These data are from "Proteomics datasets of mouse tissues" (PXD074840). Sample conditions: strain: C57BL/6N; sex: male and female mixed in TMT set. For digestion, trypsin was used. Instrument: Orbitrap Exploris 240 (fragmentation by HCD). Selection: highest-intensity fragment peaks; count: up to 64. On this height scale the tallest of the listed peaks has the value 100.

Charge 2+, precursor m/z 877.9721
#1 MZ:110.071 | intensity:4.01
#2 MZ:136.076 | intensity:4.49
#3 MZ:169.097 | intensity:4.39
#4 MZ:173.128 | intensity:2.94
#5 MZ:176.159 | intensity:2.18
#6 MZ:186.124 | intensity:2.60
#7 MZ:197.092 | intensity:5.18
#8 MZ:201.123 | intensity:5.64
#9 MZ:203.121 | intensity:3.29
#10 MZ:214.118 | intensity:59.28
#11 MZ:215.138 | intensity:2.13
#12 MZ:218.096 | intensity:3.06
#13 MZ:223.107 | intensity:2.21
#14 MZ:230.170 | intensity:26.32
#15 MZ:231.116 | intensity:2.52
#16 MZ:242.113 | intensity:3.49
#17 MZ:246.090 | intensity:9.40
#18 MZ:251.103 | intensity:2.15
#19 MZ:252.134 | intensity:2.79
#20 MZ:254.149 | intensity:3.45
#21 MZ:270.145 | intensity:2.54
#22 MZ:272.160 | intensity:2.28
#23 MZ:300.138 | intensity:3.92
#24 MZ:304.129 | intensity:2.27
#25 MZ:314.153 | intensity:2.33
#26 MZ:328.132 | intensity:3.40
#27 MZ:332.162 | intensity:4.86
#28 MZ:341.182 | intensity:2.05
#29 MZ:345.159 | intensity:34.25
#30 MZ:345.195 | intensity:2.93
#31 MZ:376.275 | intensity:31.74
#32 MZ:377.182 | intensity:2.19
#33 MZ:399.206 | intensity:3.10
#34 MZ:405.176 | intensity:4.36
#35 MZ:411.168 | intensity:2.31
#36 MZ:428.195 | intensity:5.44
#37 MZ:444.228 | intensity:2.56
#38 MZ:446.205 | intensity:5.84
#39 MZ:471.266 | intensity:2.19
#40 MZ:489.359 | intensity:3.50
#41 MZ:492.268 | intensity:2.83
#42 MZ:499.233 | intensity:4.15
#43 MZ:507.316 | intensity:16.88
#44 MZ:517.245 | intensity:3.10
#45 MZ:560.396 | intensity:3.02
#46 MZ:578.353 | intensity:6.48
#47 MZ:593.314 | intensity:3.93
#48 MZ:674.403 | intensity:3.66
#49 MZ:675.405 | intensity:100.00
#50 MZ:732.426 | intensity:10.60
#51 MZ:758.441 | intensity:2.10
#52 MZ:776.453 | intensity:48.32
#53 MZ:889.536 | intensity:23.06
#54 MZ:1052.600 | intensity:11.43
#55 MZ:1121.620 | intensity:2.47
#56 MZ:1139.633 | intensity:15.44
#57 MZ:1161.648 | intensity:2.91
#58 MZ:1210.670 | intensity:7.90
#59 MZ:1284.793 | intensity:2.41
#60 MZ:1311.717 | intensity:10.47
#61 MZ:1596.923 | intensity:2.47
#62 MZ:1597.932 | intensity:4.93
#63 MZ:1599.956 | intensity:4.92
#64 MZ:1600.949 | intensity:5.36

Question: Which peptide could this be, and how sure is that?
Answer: VNMVTASYITPAMK[+229.1629]
Probability: 0.99

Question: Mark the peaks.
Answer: 136.076 = imm(Y), 169.097 = int. PA, 173.128 = int. VT-CO, 186.124 = a2, 197.092 = b2-NH3, 201.123 = int. VT, 203.121 = int. MV-CO, 214.118 = b2, 215.138 = int. IT, 218.096 = int. NM-CO, 223.107 = int. SY-CO, 230.170 = cleaved tag, 231.116 = int. MV, 246.090 = int. NM, 251.103 = int. SY, 252.134 = int. TPA-H2O, 254.149 = int. VTA-H2O, 270.145 = int. TPA, 272.160 = int. VTA, 300.138 = int. PAM, 314.153 = int. MVT-H2O, 328.132 = b3-NH3, 332.162 = int. MVT, 345.159 = b3, 376.275 = y1, 444.228 = b4, 446.205 = int. NMVT, 507.316 = y2, 578.353 = y3, 675.405 = y4, 758.441 = y5-H2O, 776.453 = y5, 889.536 = y6, 1052.600 = y7, 1121.620 = y8-H2O, 1139.633 = y8, 1210.670 = y9, 1311.717 = y10

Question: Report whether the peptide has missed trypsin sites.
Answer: None were missed.